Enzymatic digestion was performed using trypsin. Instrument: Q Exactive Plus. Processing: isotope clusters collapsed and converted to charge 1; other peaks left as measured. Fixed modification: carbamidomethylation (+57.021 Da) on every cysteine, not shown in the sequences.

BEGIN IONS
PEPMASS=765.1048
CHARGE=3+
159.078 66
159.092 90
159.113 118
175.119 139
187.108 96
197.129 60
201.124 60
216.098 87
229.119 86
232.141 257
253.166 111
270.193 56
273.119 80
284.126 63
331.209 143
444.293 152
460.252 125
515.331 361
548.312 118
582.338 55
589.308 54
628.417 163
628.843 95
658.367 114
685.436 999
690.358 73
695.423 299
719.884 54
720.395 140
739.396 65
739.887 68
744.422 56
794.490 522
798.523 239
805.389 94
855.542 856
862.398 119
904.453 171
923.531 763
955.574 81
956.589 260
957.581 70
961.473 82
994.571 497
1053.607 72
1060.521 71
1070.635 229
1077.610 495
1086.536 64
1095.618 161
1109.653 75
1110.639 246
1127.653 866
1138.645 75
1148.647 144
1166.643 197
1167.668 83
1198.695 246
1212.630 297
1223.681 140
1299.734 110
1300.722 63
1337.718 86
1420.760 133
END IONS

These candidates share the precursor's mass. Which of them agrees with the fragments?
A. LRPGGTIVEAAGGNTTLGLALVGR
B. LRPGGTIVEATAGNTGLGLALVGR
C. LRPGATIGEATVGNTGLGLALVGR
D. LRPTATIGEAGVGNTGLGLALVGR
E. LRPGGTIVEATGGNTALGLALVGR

B = LRPGGTIVEATAGNTGLGLALVGR.

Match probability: 99%
Labelled peaks: y1 = 175.119 | y2 = 232.141 | y3 = 331.209 | y4 = 444.293 | y5 = 515.331 | y6 = 628.417 | y7 = 685.436 | y8 = 798.523 | y9 = 855.542 | y10 = 956.589 | y11 = 1070.635 | y12 = 1127.653 | y13 = 1198.695 | y14 = 1299.734 | b2 = 270.193 | b6 = 582.338 | b7 = 695.423 | b8 = 794.490 | b9 = 923.531 | b10 = 994.571 | b11 = 1095.618 | b11++ = 548.312 | b12 = 1166.643 | b13 = 1223.681 | b14 = 1337.718 | b15++ = 719.884 | y11-NH3 = 1053.607 | y12-H2O = 1109.653 | y12-NH3 = 1110.639 | b2-NH3 = 253.166 | b11-H2O = 1077.610 | b12-H2O = 1148.647 | b15-H2O = 1420.760 | b16-H2O++ = 739.396 | b16-NH3++ = 739.887 | internal GT = 159.078 | internal VE-CO = 201.124 | internal NT = 216.098 | internal VE = 229.119 | internal GNT = 273.119